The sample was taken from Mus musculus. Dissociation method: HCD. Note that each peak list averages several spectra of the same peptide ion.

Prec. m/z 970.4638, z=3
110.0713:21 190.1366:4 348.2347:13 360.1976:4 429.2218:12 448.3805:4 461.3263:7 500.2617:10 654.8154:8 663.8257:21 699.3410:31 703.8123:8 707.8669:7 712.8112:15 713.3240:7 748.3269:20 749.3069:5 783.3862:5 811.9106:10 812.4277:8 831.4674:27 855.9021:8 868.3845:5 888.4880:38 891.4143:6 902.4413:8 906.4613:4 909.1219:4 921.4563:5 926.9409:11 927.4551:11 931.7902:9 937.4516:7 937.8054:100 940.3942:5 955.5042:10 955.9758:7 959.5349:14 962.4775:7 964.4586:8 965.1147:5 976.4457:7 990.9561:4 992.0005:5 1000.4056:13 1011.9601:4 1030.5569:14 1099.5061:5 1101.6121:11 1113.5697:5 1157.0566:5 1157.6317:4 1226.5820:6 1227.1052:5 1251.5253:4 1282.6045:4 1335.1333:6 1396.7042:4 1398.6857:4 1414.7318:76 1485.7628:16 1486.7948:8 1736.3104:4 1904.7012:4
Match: [+144.1021]-SQS[+79.9663]ASSIDVSTHAPSEAAAGPGSELGK[+144.1021], probability 0.65; or [+144.1021]-SQSAS[+79.9663]SIDVSTHAPSEAAAGPGSELGK[+144.1021], probability 0.15; or [+144.1021]-SQSASS[+79.9663]IDVSTHAPSEAAAGPGSELGK[+144.1021], probability 0.10; or [+144.1021]-S[+79.9663]QSASSIDVSTHAPSEAAAGPGSELGK[+144.1021], probability 0.05
Same sequence; the site is what is uncertain.
Protein's organism: Mus musculus
Peak labels (top candidate):
937.8054,p-H3PO4³⁺
1414.7318,y14
888.4880,y8
699.3410,b13-H3PO4²⁺
831.4674,y7
110.0713,immonium H
663.8257,b12-H3PO4²⁺
748.3269,b13²⁺
1485.7628,y15
712.8112,b12²⁺
959.5349,y9
1030.5569,y10
348.2347,y2
1000.4056,b8
429.2218,b3-H3PO4
1101.6121,y11
927.4551,b18-H3PO4²⁺+i
926.9409,b18-H3PO4²⁺
811.9106,y16²⁺
500.2617,b4-H3PO4
955.5042,y19²⁺
855.9021,b16-H3PO4²⁺
902.4413,b8-H3PO4
703.8123,b12-H2O²⁺
964.4586,p-H2O³⁺
962.4775,b19-H3PO4²⁺
707.8669,y14²⁺
461.3263,y3
713.3240,b12²⁺+i
1226.5820,y25-H3PO4²⁺
891.4143,b17-H3PO4²⁺
940.3942,b17²⁺
990.9561,b20-H3PO4²⁺
1396.7042,y14-H2O
360.1976,b2